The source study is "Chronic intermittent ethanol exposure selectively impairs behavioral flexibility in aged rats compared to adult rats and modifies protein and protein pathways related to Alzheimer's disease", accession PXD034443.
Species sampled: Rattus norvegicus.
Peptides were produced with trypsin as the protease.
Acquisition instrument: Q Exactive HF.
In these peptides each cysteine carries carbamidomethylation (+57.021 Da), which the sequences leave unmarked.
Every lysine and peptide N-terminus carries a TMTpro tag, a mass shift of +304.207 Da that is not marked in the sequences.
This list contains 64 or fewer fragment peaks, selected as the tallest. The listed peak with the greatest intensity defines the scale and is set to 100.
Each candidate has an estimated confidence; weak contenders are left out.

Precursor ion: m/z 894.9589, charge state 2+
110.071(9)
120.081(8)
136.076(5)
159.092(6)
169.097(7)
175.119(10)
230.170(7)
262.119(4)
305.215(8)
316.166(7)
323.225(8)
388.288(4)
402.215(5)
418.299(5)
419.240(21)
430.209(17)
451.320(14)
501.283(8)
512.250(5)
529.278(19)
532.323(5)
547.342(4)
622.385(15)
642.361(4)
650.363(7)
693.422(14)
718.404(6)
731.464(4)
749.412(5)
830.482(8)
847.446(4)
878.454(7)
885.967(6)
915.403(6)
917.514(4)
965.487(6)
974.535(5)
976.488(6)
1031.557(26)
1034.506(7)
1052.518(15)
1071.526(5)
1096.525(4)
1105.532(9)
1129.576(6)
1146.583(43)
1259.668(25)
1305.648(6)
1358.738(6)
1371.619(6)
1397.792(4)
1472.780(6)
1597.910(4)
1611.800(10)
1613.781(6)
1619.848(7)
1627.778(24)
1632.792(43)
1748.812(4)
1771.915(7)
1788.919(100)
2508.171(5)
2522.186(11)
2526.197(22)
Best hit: IELAYLCTCWR (90%)
Modifications: only the fixed ones
Monoisotopic mass: 1787.9023 Da
Error: +0.5 ppm
Bond coverage: 4 of 10
Order not shown by the fragments: L3-A4, Y5-W10
Fragment annotation: 136.08: immonium Y, 159.09: immonium W, 175.12: y1, 305.22: whole tag, 418.30: b1, 547.34: b2, 731.46: b4, 1371.62: y10, 1788.92: parent
Probable co-eluting peptide: QTSQESSPTESLEEEWIPFR [z=3] - 419.24: y3, 532.32: y4, 718.40: y5, 749.41: b4, 847.45: y6, 878.45: b5, 965.49: b6, 976.49: y7, 1052.52: b7, 1105.53: y8, 1305.65: y10, 1632.79: y13